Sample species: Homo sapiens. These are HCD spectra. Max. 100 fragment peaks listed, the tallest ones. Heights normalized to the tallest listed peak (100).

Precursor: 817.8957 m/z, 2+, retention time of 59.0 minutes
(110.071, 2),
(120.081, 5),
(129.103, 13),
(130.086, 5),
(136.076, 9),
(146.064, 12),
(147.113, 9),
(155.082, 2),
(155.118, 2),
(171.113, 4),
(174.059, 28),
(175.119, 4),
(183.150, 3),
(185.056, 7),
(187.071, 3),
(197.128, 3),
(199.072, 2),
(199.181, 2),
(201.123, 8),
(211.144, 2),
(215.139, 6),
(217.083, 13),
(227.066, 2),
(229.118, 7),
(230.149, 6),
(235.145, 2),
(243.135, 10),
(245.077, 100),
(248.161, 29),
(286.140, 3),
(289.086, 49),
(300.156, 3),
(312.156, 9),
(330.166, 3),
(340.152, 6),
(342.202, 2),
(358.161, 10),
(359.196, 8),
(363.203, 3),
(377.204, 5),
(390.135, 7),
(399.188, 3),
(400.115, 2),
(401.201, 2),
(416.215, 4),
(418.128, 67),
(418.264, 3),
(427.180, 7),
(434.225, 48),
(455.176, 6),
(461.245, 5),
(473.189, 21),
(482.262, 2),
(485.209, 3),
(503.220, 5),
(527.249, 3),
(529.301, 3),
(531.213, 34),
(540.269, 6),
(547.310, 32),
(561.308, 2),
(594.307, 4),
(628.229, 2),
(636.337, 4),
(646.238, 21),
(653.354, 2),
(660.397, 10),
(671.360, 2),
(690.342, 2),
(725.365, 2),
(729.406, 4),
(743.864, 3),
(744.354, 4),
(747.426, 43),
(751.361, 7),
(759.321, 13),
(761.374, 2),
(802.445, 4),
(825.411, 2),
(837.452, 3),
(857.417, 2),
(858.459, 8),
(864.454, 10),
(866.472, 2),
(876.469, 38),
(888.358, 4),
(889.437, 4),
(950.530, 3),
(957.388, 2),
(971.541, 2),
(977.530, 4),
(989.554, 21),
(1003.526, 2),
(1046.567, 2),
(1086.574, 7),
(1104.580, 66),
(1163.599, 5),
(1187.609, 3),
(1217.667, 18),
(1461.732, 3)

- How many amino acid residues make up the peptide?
  The peptide is 14 residues long.

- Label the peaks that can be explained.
  y1 (147.113) | y2 (248.161) | y3 (377.204) | y4 (434.225) | y5 (547.310) | y6 (660.397) | y7 (747.426) | y8 (876.469) | y9 (989.554) | y10 (1104.580) | y11 (1217.667) | y13 (1461.732) | b1 (174.059) | b2 (289.086) | b3 (418.128) | b4 (531.213) | b5 (646.238) | b6 (759.321) | y1-H2O (129.103) | y1-NH3 (130.086) | y2-H2O (230.149) | y3-H2O (359.196) | y4-H2O (416.215) | y5-H2O (529.301) | y8-H2O (858.459) | y9-H2O (971.541) | y10-H2O (1086.574) | b3-H2O (400.115) | b5-H2O (628.229) | b8-H2O (957.388) | a1 (146.064) | a3 (390.135) | a4 (503.220) | internal LG (171.113) | internal GE (187.071) | internal ES-H2O (199.072) | internal SI (201.123) | internal EI-CO (215.139) | internal ES (217.083) | internal DE-H2O (227.066) | internal ID (229.118) | internal EI (243.135) | internal DE (245.077) | internal LGE (300.156) | internal LES-H2O (312.156) | internal LES (330.166) | internal DEI-H2O (340.152) | internal IDL (342.202) | internal DEI (358.161) | internal LGET (401.201) | internal DEID (473.189)

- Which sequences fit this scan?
  (ac)-MDEIDLESILGETK
Match probability: 0.99
Lower-ranked matches: none in contention

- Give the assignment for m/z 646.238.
  That peak, m/z 646.238, is b5: the first 5 residues (MDEID), charge 1+.

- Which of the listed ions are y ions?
  y1, y2, y3, y4, y5, y6, y7, y8, y9, y10, y11 and y13.

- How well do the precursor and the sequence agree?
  +0.7 ppm, based on a calculated m/z of 817.8951.